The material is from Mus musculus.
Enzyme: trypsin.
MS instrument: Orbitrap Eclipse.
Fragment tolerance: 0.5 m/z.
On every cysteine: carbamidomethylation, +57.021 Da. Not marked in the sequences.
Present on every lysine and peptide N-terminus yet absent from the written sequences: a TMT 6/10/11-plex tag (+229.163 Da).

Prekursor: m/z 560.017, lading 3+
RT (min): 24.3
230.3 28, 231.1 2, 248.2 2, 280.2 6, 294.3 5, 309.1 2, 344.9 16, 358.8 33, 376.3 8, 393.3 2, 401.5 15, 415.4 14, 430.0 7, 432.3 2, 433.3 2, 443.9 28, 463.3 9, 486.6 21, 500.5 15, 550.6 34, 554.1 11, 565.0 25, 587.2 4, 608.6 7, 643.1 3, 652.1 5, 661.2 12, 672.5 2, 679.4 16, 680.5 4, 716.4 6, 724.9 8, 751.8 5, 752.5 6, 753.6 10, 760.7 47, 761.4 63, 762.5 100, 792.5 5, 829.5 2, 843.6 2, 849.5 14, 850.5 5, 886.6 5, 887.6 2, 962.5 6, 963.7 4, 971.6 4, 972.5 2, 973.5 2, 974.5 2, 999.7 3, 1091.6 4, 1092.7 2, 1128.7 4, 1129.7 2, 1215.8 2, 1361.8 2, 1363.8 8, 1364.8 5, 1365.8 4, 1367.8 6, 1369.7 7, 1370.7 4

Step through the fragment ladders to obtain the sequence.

Precursor at m/z 560.017 and 3+, hence neutral mass 1677.029 Da.

y ions in order from the C-terminus, measured from water plus a proton (19.018):
y1 376.3: +357.3 = K(+229.16)
y2 463.3: +87.0 = S
y4 679.4: +216.1 = possibly D + T, or E + S (order not shown)
y5 792.5: +113.1 = L/I
y6 849.5: +57.0 = G
y7 962.5: +113.0 = L/I
y8 1091.6: +129.1 = E
Mass difference, last y ion to MH+: 586.4 = K(+229.16) with the terminal +229.16

Reading from the N-terminal end, the b series starts at a proton (1.007):
b2 716.4: +715.4 = possibly E + K(+229.16), after taking off the terminal +229.16 (order not shown)
b3 829.5: +113.1 = L/I
b4 886.6: +57.1 = G
b5 999.7: +113.1 = L/I
b6 1128.7: +129.0 = E
b7 1215.8: +87.1 = S
From the last b ion to the whole peptide (MH+, less water): 444.2 = possibly K(+229.16) + S (order not shown)

The assignment is KELGLESSK, and calculation gives its mass as 1677.028 Da. The steps do not tell L from I, so the letters chosen there are not shown by the ladders.

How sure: 0.99
Matched peaks: b1 2+ = 294.3; b2 2+ = 358.8; y1 = 376.3; b3 2+ = 415.4; b4 2+ = 443.9; y2 = 463.3; b5 2+ = 500.5; prec-H2O 3+ = 554.1; b6 2+ = 565.0; b7 2+ = 608.6; b8 2+ = 652.1; y4 = 679.4; y4 iso1 = 680.5; b2 = 716.4; y5 = 792.5; b3 = 829.5; y6 = 849.5; y6 iso1 = 850.5; b4 = 886.6; b4 iso1 = 887.6; y7 = 962.5; y7 iso1 = 963.7; b5 = 999.7; y8 = 1091.6; y8 iso1 = 1092.7; b6 = 1128.7; b6 iso1 = 1129.7; b7 = 1215.8